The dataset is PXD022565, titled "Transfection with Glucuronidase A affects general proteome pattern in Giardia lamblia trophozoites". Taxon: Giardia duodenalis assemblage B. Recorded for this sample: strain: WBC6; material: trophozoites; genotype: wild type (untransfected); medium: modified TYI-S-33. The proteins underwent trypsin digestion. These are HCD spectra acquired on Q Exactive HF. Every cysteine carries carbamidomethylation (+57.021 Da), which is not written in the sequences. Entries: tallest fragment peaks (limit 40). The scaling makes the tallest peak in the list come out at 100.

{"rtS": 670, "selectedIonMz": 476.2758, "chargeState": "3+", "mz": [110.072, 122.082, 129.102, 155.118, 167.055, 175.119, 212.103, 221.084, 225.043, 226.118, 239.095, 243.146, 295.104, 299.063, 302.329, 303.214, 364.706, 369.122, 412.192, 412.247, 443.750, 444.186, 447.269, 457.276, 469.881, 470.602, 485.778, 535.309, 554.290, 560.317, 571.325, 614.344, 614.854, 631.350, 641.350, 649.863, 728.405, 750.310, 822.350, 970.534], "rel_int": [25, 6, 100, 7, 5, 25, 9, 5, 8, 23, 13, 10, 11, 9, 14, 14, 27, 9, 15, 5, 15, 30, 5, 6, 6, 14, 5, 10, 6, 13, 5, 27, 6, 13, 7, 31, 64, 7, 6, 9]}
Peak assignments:
175.119 y1+ +R
303.214 y2+ +K
560.317 y4+ +QE
631.350 y5+ +A
728.405 y6+ +P
364.706 y6++
970.534 y8+ +NK
485.778 y8++
535.309 y9++ +V
614.344 y11++ +SA
649.863 y12++ +A
457.276 b5+
571.325 b6+ +N
641.350 y12-NH3++
554.290 b6-NH3+
470.602 p-NH3+++
243.146 int NK
Suggested sequence: KASAVNKPAQEKR
How sure: 0.99
Alternative assignments: n/a
Modified residues: none; Precursor mass error: +0.3 ppm; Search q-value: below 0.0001; Stretches of unproven order: S3-A4, Q10-E11